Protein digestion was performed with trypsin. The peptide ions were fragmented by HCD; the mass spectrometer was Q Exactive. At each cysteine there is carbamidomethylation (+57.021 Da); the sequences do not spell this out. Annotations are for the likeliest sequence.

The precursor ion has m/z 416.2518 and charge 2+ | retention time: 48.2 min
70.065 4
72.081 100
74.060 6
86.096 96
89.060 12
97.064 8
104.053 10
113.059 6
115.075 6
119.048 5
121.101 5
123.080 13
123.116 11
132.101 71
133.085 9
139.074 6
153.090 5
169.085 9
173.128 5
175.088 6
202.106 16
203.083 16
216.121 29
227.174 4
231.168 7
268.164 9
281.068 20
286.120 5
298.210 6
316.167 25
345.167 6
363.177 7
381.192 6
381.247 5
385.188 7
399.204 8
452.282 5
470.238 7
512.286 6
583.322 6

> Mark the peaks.
72.08 = immonium V | 74.06 = immonium T | 86.10 = immonium L/I | 104.05 = immonium M | 132.10 = y1 | 175.09 = a2 | 203.08 = b2 | 227.17 = LL internal | 231.17 = y2 | 298.21 = ALL internal | 316.17 = b3 | 583.32 = b6-H2O

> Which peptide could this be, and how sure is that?
MALLATVL 90%

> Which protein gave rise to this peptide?
Multifunctional protein CAD (CAD, P27708), residues 2215 to 2222.

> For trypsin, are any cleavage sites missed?
None.